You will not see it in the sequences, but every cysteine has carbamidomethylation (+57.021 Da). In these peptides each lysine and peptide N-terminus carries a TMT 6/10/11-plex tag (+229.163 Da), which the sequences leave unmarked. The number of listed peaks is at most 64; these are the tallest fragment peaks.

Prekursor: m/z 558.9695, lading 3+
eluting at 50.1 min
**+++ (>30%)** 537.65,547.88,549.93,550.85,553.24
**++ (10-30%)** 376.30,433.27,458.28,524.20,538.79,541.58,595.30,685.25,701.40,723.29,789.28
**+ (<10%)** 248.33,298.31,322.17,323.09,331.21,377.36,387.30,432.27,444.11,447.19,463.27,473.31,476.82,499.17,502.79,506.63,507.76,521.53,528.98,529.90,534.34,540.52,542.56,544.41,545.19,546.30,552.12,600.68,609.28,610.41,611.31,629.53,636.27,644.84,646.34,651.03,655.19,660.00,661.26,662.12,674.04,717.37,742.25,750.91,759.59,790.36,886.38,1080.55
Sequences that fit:
1. GCTLQYQHALVR (0.99)
Molecular formula: C70[13C]4H120N21[15N]O20S
Monoisotopic mass: 1673.8874 Da
Mass error: -0.5 ppm
Source protein: Transmembrane protein 132B (Tmem132b, F7BAB2)
Position in protein: 563-574
Measured neutral mass: 1673.887 Da
Stretches of unproven order: G1-C2, T3-L4
Annotated peaks: 387.30 [y3]; 458.28 [y4]; 595.30 [y5]; 723.29 [y6]; 886.38 [y7]; 447.19 [b2]; 661.26 [b4]; 789.28 [b5]; 1080.55 [b7]; 609.28 [b8++]; 644.84 [b9++]; 701.40 [b10++]; 750.91 [b11++]; 553.24 [prec-H2O+++]; 790.36 [b5 M+1]

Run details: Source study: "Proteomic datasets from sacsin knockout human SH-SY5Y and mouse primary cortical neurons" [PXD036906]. In terms of species, the sample is from Mus musculus. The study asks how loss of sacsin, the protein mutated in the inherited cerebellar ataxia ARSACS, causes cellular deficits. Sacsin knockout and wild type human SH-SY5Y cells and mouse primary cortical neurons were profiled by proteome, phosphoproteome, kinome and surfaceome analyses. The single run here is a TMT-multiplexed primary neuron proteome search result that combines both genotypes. Proteolysis: trypsin. Fragmentation: CID. The fragment scans are low resolution (about ±0.5 m/z).